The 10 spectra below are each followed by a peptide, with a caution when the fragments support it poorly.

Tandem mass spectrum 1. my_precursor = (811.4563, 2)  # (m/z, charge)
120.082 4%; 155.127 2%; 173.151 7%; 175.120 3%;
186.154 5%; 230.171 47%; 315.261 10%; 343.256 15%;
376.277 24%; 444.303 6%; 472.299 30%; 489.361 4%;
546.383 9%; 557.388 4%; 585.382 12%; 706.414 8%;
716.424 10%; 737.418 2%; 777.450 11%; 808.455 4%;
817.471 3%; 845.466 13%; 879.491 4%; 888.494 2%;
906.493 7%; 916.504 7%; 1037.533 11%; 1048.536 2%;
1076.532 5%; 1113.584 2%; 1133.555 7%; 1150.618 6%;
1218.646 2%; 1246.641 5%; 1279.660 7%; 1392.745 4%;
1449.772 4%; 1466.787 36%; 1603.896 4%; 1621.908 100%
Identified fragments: 376.277 y1; 489.361 y2; 546.383 y3; 706.414 y4; 777.450 y5; 906.493 y6; 1037.533 y7; 1150.618 y8; 1279.660 y9; 343.256 b1; 472.299 b2; 585.382 b3; 716.424 b4; 845.466 b5; 916.504 b6; 1076.532 b7; 1133.555 b8; 1246.641 b9; 315.261 a1; 444.303 a2; 557.388 a3; 817.471 a5; 1048.536 a7; 1218.646 a9; 1621.908 p; 230.171 tag ion
Likeliest peptide: (+229.16)-LEIMEAC(+57.02)GIK(+229.16)
P(correct): 0.99

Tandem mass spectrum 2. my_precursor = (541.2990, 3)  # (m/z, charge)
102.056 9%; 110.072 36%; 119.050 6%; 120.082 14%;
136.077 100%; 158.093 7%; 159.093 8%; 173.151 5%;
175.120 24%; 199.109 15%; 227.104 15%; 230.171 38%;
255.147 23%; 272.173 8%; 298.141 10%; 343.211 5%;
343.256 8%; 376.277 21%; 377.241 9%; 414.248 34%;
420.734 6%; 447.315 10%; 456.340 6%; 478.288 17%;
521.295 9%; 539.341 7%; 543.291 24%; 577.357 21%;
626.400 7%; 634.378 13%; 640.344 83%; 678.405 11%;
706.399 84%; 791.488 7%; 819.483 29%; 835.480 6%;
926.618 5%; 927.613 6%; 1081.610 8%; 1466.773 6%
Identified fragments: 175.120 y1; 272.173 y2; 343.211 y3; 414.248 y4; 543.291 y5; 640.344 y6; 377.241 b1; 478.288 b2; 577.357 b3; 706.399 b4; 819.483 b5; 158.093 y1-NH3; 255.147 y2-NH3; 678.405 a4; 791.488 a5; 199.109 int(PE-CO); 227.104 int(PE); 298.141 int(PEA); 102.056 E immonium; 120.082 F immonium; 136.077 Y immonium; 230.171 tag ion
Likeliest peptide: (+229.16)-FTVELYPEAAPR
P(correct): 0.99

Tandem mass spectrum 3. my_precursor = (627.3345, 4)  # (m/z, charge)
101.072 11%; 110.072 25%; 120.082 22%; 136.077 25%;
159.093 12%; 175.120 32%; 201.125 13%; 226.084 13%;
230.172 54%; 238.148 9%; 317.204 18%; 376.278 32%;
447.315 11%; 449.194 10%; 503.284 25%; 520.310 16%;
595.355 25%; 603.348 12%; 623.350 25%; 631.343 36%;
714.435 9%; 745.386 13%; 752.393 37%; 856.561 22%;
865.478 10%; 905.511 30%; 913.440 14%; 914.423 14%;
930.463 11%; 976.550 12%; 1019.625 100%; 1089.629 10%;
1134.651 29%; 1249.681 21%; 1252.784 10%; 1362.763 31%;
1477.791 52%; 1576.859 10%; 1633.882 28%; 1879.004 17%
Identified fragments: 175.120 y1; 856.561 y5; 1019.625 y6; 1134.651 y7; 1249.681 y8; 1362.763 y9; 1477.791 y10; 1576.859 y11; 1633.882 y12; 317.204 b1; 503.284 b2; 631.343 b3; 745.386 b4; 930.463 b6; 913.440 b6-NH3; 603.348 a3; 101.072 Q immonium; 136.077 Y immonium; 159.093 W immonium; 230.172 tag ion
Likeliest peptide: (+229.16)-SWQNQGVDLDDYPNLK(+229.16)R
P(correct): 0.99

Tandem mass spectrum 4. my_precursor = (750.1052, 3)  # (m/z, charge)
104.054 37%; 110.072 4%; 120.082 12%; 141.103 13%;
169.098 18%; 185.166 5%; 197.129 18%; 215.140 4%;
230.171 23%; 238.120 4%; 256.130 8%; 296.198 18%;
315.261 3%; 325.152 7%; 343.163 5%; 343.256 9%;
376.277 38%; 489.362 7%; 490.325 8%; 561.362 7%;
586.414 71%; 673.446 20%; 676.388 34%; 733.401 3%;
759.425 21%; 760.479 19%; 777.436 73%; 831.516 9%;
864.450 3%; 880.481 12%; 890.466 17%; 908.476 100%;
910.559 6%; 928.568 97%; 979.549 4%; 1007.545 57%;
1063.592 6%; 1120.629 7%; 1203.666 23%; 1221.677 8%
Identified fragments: 376.277 y1; 489.362 y2; 586.414 y3; 673.446 y4; 760.479 y5; 831.516 y6; 928.568 y7; 343.256 b1; 490.325 b2; 561.362 b3; 676.388 b4; 777.436 b5; 908.476 b6; 1007.545 b7; 1120.629 b8; 1221.677 b9; 910.559 y7-H2O; 759.425 b5-H2O; 890.466 b6-H2O; 1203.666 b9-H2O; 315.261 a1; 880.481 a6; 979.549 a7; 141.103 int(PA-CO); 169.098 int(PA); 197.129 int(VP); 215.140 int(IT); 238.120 int(PAS-H2O); 256.130 int(PAS); 343.163 int(PASS); 104.054 M immonium; 120.082 F immonium; 230.171 tag ion
Likeliest peptide: (+229.16)-LFADTMVITVPASSPIK(+229.16)
P(correct): 0.99

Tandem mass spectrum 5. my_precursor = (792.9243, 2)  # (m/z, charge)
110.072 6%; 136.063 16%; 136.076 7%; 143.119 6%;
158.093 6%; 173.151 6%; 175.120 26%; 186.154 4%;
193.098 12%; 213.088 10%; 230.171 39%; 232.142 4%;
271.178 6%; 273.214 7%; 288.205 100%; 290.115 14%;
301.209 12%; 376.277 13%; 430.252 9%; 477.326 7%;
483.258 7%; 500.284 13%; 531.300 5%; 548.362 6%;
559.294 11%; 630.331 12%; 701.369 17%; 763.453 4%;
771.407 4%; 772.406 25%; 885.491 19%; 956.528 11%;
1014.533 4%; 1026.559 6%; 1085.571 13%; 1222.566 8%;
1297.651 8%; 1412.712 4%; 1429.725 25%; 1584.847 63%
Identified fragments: 175.120 y1; 288.205 y2; 500.284 y4; 1026.559 y10; 301.209 b1; 430.252 b2; 559.294 b3; 630.331 b4; 701.369 b5; 772.406 b6; 885.491 b7; 956.528 b8; 1085.571 b9; 1297.651 b11; 158.093 y1-NH3; 271.178 y2-NH3; 483.258 y4-NH3; 273.214 a1; 531.300 a3; 1584.847 p; 213.088 int(PD); 230.171 tag ion
Likeliest peptide: (+229.16)-AEEAAALAEPDIR
P(correct): 0.99

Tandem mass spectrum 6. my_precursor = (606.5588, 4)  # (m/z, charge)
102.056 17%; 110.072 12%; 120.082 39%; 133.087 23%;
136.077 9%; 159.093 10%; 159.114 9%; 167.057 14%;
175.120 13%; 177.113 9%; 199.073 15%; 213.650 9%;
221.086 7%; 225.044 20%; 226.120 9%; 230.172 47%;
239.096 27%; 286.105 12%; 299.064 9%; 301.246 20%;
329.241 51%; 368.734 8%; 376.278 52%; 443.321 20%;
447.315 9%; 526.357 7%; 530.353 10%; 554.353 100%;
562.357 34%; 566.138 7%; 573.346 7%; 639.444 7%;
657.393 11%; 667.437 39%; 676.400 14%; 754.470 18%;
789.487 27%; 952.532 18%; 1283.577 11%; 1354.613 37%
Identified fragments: 175.120 y1; 226.120 y3++; 329.241 b1; 301.246 a1; 102.056 E immonium; 120.082 F immonium; 136.077 Y immonium; 230.172 tag ion
Likeliest peptide: (+229.16)-VGYVASGASSGLLSM(+15.99)M(+15.99)LSEFR
P(correct): 0.45
Close rivals: (+229.16)-FADPAYRQEDEALDRLER 0.15; something unlisted 0.40
The fragments do not clearly separate these candidates.

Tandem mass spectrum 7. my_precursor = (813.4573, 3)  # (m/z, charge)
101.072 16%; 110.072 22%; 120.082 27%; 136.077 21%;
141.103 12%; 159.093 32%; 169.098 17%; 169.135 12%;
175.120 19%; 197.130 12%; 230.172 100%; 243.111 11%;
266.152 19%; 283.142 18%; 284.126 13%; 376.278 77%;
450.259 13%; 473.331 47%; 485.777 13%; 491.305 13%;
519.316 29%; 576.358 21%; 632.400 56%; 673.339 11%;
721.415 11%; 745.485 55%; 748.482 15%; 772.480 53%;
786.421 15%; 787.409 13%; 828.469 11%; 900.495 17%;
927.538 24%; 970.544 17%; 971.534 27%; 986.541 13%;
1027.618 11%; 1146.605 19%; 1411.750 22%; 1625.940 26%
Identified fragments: 376.278 y1; 491.305 y2; 721.415 y4; 1146.605 y9; 1411.750 y12; 519.316 b3; 632.400 b4; 745.485 b5; 1027.618 b8; 266.152 int(PPA); 283.142 int(PAN); 284.126 int(PAD); 120.082 F immonium; 230.172 tag ion
Likeliest peptide: (+229.16)-FAALLPANPPAPADAAMVDK(+229.16)
P(correct): 0.90

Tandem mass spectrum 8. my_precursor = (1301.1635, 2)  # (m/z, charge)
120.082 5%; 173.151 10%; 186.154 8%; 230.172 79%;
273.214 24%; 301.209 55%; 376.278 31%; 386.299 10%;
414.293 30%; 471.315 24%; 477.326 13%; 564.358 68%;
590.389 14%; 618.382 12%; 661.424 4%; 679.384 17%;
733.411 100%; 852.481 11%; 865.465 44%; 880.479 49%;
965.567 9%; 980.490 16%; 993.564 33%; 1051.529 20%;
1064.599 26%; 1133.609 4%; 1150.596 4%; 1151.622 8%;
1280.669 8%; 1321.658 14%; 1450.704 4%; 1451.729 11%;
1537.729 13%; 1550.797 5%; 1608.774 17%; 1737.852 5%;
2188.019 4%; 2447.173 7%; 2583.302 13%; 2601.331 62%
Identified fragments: 376.278 y1; 477.326 y2; 564.358 y3; 679.384 y4; 865.465 y5; 980.490 y6; 1051.529 y7; 1150.596 y8; 1321.658 y10; 1450.704 y11; 1537.729 y12; 1608.774 y13; 2188.019 y18; 301.209 b1; 414.293 b2; 471.315 b3; 618.382 b4; 733.411 b5; 880.479 b6; 993.564 b7; 1064.599 b8; 1151.622 b9; 1280.669 b10; 1451.729 b12; 1550.797 b13; 1133.609 b9-H2O; 273.214 a1; 386.299 a2; 590.389 a4; 852.481 a6; 965.567 a7; 2601.331 p; 120.082 F immonium; 230.172 tag ion
Likeliest peptide: (+229.16)-ALGFDFIASEGNVADWDSTK(+229.16)
P(correct): 0.99

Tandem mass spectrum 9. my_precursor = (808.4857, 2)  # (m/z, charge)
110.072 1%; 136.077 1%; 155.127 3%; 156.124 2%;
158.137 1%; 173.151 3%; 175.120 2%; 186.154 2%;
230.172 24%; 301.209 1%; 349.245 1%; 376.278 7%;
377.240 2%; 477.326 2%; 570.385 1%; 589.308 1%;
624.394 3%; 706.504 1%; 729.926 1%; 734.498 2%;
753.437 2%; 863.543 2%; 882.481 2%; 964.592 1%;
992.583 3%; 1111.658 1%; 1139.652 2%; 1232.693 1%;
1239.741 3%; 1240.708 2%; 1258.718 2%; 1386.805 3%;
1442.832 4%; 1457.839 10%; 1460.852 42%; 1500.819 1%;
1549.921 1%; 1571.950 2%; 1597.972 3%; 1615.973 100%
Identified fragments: 376.278 y1; 477.326 y2; 624.394 y3; 753.437 y4; 882.481 y5; 1239.741 y6; 377.240 b1; 734.498 b2; 863.543 b3; 992.583 b4; 1139.652 b5; 1240.708 b6; 349.245 a1; 706.504 a2; 964.592 a4; 1111.658 a5; 1615.973 p; 230.172 tag ion
Likeliest peptide: (+229.16)-FK(+229.16)EEFTK(+229.16)
P(correct): 0.90

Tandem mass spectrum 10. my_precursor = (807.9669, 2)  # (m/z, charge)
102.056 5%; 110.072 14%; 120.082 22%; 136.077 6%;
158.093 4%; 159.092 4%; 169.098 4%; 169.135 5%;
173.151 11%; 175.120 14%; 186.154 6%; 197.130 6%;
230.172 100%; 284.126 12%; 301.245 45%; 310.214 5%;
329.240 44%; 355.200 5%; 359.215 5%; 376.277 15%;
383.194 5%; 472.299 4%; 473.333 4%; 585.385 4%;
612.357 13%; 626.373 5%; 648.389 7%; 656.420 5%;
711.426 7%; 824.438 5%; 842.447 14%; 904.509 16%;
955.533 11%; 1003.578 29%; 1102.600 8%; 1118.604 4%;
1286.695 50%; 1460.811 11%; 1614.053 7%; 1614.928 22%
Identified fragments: 175.120 y1; 904.509 y7; 1003.578 y8; 1118.604 y9; 1286.695 y11; 329.240 b1; 612.357 b4; 711.426 b5; 158.093 y1-NH3; 301.245 a1; 1614.928 p; 169.098 int(PA); 169.135 int(VP-CO); 197.130 int(VP); 284.126 int(PAD); 310.214 int(PVL); 383.194 int(PADV); 120.082 F immonium; 230.172 tag ion
Likeliest peptide: (+229.16)-VPADVPVLFLC(+57.02)R
P(correct): 0.90

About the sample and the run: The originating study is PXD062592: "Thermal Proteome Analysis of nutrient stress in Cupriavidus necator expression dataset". The material is from Cupriavidus necator H16. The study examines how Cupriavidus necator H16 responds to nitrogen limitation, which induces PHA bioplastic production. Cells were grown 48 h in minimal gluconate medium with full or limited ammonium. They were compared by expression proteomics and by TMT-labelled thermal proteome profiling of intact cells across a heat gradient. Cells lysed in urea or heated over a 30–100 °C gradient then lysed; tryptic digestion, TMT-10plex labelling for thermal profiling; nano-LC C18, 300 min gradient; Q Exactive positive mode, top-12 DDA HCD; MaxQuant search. The enzyme used for digestion was trypsin. Tandem mass spectra were obtained on Q Exactive. The software merged each recognised isotope cluster into one peak at charge 1.